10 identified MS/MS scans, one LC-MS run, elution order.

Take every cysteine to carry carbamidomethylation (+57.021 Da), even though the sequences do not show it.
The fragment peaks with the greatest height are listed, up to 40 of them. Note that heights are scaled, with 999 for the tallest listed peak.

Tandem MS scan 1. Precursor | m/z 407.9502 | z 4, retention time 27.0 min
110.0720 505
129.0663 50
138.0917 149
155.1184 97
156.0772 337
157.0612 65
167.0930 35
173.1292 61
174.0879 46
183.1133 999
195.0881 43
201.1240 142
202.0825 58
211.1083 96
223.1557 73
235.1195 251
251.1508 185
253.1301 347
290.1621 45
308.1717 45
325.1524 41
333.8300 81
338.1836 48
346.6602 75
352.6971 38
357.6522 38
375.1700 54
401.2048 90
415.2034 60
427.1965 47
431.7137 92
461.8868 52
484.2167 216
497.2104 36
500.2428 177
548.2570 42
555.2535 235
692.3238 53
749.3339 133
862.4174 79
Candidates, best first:
* EVNSSLHLGHAGSSPH: 99%
Calculated mass: 1627.7703 Da
Share of listed intensity explained: 66%
Bond coverage: 9 of 15
Ion assignments: 110.0720 (imm. H), 129.0663 (int(AG)), 156.0772 (y1), 167.0930 (int(GH-CO)), 174.0879 (int(NS-CO)), 195.0881 (int(GH)), 201.1240 (a2), 202.0825 (int(NS)), 211.1083 (b2-H2O), 223.1557 (int(LH-CO)), 235.1195 (y2-H2O), 251.1508 (int(LH)), 253.1301 (y2), 308.1717 (int(HLG)), 325.1524 (b3-H2O), 333.8300 (y10+++), 338.1836 (int(SLH)), 346.6602 (y7++), 375.1700 (y8++), 427.1965 (y4), 431.7137 (y9++), 484.2167 (y5), 500.2428 (y10++), 555.2535 (y6), 749.3339 (y8), 862.4174 (y9)

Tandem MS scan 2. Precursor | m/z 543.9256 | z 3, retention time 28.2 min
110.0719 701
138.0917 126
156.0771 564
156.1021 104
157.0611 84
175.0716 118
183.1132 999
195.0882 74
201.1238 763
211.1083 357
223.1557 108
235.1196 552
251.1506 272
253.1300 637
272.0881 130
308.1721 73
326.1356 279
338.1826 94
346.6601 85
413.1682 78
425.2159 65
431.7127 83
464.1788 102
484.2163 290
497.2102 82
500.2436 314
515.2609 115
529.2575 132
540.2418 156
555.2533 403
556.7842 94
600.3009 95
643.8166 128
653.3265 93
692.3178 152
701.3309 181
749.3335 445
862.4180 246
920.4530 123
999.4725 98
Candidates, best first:
* EVN(deam)SSLHLGHAGSSPH: 99%
Calculated mass: 1628.7543 Da
Share of listed intensity explained: 80%
Bond coverage: 12 of 15
Ion assignments: 110.0719 (imm. H), 156.0771 (y1), 157.0611 (int(SS-H2O)), 175.0716 (int(SS)), 195.0882 (int(GH)), 201.1238 (a2), 211.1083 (b2-H2O), 223.1557 (int(LH-CO)), 235.1196 (y2-H2O), 251.1506 (int(LH)), 253.1300 (y2), 308.1721 (int(HLG)), 326.1356 (b3-H2O), 338.1826 (int(SLH)), 346.6601 (y7++), 413.1682 (b4-H2O), 425.2159 (int(SSLH)), 431.7127 (y9++), 484.2163 (y5), 500.2436 (y10++), 529.2575 (b10-H2O++), 555.2533 (y6), 556.7842 (y11++), 600.3009 (y12++), 643.8166 (y13++), 692.3178 (y7), 701.3309 (y14++), 749.3335 (y8), 862.4180 (y9), 920.4530 (b9-H2O), 999.4725 (y10)

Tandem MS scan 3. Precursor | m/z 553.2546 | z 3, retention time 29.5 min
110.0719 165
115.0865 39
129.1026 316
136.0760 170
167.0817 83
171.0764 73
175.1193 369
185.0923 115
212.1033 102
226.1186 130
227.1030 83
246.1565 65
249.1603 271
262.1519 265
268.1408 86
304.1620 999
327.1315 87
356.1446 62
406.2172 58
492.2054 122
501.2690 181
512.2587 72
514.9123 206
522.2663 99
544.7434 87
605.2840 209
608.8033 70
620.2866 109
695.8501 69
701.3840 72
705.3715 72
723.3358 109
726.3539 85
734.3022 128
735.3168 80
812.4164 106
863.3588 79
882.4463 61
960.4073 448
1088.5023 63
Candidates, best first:
* DPNDKKPEEWDER: 99%
Calculated mass: 1656.7380 Da
Share of listed intensity explained: 48%
Bond coverage: 10 of 12
Ion assignments: 175.1193 (y1), 185.0923 (a2), 212.1033 (int(PN)), 227.1030 (int(PE)), 304.1620 (y2), 327.1315 (b3), 356.1446 (int(PEE)), 514.9123 (y12+++), 608.8033 (y9++), 620.2866 (b10++), 723.3358 (y11++), 863.3588 (y6), 960.4073 (y7), 1088.5023 (y8)

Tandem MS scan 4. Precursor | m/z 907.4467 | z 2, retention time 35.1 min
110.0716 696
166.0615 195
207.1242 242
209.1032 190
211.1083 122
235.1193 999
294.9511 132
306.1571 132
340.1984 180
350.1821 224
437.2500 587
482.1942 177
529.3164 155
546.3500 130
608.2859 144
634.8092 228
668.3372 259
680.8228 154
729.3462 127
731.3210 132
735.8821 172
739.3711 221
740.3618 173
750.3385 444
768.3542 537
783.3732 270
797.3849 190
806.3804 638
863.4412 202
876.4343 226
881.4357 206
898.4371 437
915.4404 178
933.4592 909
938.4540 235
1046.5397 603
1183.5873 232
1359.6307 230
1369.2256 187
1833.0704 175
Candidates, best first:
* EVN(deam)SSLHLGHAGSSPHAL: 99%
Calculated mass: 1812.8755 Da
Share of listed intensity explained: 79%
Bond coverage: 10 of 17
Ion assignments: 110.0716 (imm. H), 207.1242 (int(PH-CO)), 209.1032 (int(HA)), 211.1083 (b2-H2O), 235.1193 (int(PH)), 306.1571 (int(PHA)), 340.1984 (y3), 437.2500 (y4), 668.3372 (y7), 729.3462 (b15-NH3++), 735.8821 (y15++), 739.3711 (y8), 740.3618 (a7), 750.3385 (b7-H2O), 768.3542 (b7), 797.3849 (b16-H2O++), 806.3804 (b16++), 876.4343 (y9), 881.4357 (b8), 898.4371 (prec-H2O++), 915.4404 (y10-H2O), 933.4592 (y10), 938.4540 (b9), 1046.5397 (y11), 1183.5873 (y12), 1359.6307 (b14-H2O)

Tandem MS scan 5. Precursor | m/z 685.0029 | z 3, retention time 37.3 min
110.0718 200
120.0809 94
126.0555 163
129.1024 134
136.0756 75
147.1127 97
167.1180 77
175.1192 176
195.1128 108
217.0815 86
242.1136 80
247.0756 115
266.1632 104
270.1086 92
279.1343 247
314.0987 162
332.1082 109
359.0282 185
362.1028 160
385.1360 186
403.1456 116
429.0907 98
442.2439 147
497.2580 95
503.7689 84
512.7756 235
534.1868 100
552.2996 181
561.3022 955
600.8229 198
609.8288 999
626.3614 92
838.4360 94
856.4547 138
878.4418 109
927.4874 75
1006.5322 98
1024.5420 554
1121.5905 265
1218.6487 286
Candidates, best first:
* MN(deam)DTASTIPPPATEAISAHK: 99%
Calculated mass: 2051.9834 Da
Share of listed intensity explained: 79%
Bond coverage: 11 of 19
Ion assignments: 110.0718 (imm. H), 129.1024 (y1-H2O), 147.1127 (y1), 167.1180 (int(PP-CO)), 195.1128 (int(PP)), 217.0815 (int(DT)), 247.0756 (b2), 266.1632 (y2-H2O), 314.0987 (int(N(deam)DT-H2O)), 332.1082 (int(N(deam)DT)), 362.1028 (b3), 403.1456 (int(N(deam)DTA)), 442.2439 (y4), 503.7689 (y10-H2O++), 512.7756 (y10++), 534.1868 (b5), 552.2996 (y11-H2O++), 561.3022 (y11++), 600.8229 (y12-H2O++), 609.8288 (y12++), 626.3614 (y6), 838.4360 (y8-H2O), 856.4547 (y8), 927.4874 (y9), 1006.5322 (y10-H2O), 1024.5420 (y10), 1121.5905 (y11), 1218.6487 (y12)

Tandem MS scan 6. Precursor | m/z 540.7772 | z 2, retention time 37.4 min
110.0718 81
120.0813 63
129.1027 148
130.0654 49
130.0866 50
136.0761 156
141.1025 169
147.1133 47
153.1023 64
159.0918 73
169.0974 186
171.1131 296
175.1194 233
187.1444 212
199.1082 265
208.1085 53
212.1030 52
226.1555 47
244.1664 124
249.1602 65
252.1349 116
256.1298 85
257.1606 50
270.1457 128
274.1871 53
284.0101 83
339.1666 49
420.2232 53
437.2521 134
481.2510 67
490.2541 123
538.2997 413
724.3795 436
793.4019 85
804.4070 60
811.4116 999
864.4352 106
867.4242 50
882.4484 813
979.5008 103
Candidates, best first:
* TPASWTYVR: 99%
Calculated mass: 1079.5400 Da
Share of listed intensity explained: 81%
Bond coverage: 8 of 8
Ion assignments: 136.0761 (imm. Y), 141.1025 (int(PA-CO)), 159.0918 (imm. W), 169.0974 (int(PA)), 171.1131 (a2), 175.1194 (y1), 199.1082 (b2), 252.1349 (b3-H2O), 256.1298 (int(PAS)), 257.1606 (y2-NH3), 270.1457 (b3), 274.1871 (y2), 339.1666 (b4-H2O), 420.2232 (y3-NH3), 437.2521 (y3), 481.2510 (y8-H2O++), 490.2541 (y8++), 538.2997 (y4), 724.3795 (y5), 793.4019 (y6-H2O), 811.4116 (y6), 864.4352 (y7-H2O), 882.4484 (y7), 979.5008 (y8)

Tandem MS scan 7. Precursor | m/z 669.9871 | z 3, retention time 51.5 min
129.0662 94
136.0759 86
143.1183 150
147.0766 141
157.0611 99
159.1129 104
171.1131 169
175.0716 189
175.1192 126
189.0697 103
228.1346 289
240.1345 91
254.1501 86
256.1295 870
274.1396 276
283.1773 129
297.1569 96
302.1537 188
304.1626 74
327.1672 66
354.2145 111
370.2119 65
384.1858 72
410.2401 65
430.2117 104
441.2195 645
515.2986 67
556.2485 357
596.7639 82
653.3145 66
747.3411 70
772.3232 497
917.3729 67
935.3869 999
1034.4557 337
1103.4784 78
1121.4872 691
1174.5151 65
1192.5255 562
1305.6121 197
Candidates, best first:
* SSVAGLGMLASVYTDDHER: 99%
Calculated mass: 2006.9368 Da
Share of listed intensity explained: 89%
Bond coverage: 13 of 18
Ion assignments: 129.0662 (int(AG)), 136.0759 (imm. Y), 143.1183 (int(VA-CO)), 147.0766 (a2), 157.0611 (b2-H2O), 171.1131 (int(VA)), 175.0716 (b2), 175.1192 (y1), 189.0697 (int(GM)), 228.1346 (int(VAG)), 256.1295 (b3-H2O), 274.1396 (b3), 302.1537 (int(LGM)), 304.1626 (y2), 327.1672 (b4-H2O), 384.1858 (b5-H2O), 441.2195 (y3), 556.2485 (y4), 596.7639 (y10++), 653.3145 (y11++), 747.3411 (y13++), 772.3232 (y6), 917.3729 (y7-H2O), 935.3869 (y7), 1034.4557 (y8), 1103.4784 (y9-H2O), 1121.4872 (y9), 1174.5151 (y10-H2O), 1192.5255 (y10), 1305.6121 (y11)

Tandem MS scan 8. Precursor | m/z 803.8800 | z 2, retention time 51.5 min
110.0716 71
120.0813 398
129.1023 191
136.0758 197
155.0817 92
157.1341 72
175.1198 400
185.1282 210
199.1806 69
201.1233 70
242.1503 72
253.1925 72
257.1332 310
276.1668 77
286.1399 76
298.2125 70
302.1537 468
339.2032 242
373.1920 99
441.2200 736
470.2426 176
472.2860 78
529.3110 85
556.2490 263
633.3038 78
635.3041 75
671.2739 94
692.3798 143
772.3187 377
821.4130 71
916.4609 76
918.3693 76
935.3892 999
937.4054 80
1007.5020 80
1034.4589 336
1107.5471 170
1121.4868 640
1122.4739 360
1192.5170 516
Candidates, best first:
* LGMLASVYTDDHER: 99%
Calculated mass: 1605.7457 Da
Share of listed intensity explained: 63%
Bond coverage: 10 of 13
Ion assignments: 110.0716 (imm. H), 136.0758 (imm. Y), 157.1341 (int(LA-CO)), 175.1198 (y1), 185.1282 (int(LA)), 302.1537 (b3), 373.1920 (int(GMLA)), 441.2200 (y3), 556.2490 (y4), 671.2739 (y5), 772.3187 (y6), 918.3693 (y7-NH3), 935.3892 (y7), 1034.4589 (y8), 1121.4868 (y9), 1192.5170 (y10)

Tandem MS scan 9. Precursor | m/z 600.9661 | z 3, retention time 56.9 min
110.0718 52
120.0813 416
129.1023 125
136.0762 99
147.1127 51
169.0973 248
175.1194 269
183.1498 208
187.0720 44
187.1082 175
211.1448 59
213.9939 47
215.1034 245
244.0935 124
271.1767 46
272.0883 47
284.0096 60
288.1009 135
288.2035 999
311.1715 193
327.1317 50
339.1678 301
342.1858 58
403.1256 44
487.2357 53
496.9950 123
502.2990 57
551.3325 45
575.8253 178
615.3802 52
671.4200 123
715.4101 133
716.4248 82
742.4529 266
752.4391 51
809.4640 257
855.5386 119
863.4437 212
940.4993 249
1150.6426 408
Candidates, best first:
* VDSSMMPIMGHLVDLR: 99%
Calculated mass: 1799.8732 Da
Share of listed intensity explained: 52%
Bond coverage: 9 of 15
Ion assignments: 110.0718 (imm. H), 175.1194 (y1), 183.1498 (int(PI-CO)), 187.1082 (a2), 211.1448 (int(PI)), 215.1034 (b2), 271.1767 (y2-NH3), 288.2035 (y2), 342.1858 (int(MPI)), 502.2990 (y4), 575.8253 (y10++), 615.3802 (y5), 752.4391 (y6), 809.4640 (y7), 940.4993 (y8), 1150.6426 (y10)

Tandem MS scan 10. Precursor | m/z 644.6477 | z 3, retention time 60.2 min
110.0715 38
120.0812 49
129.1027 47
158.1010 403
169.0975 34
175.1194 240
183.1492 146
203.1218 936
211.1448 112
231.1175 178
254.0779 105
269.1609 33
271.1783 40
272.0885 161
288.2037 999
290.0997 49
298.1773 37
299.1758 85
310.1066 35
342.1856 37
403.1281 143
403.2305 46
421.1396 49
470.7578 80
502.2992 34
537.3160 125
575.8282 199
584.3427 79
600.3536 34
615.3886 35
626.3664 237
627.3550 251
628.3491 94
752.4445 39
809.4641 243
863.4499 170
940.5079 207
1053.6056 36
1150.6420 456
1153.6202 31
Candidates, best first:
* MVDSSMMPIMGHLVDLR: 99%
Calculated mass: 1930.9137 Da
Share of listed intensity explained: 69%
Bond coverage: 11 of 16
Ion assignments: 110.0715 (imm. H), 175.1194 (y1), 183.1492 (int(PI-CO)), 203.1218 (a2), 211.1448 (int(PI)), 231.1175 (b2), 271.1783 (y2-NH3), 272.0885 (int(DSS-H2O)), 288.2037 (y2), 290.0997 (int(DSS)), 342.1856 (int(MPI)), 403.2305 (y3), 421.1396 (int(DSSM)), 470.7578 (y8++), 502.2992 (y4), 575.8282 (y10++), 615.3886 (y5), 752.4445 (y6), 809.4641 (y7), 940.5079 (y8), 1053.6056 (y9), 1150.6420 (y10)

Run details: Biological source: Homo sapiens. Ion dissociation was performed by HCD.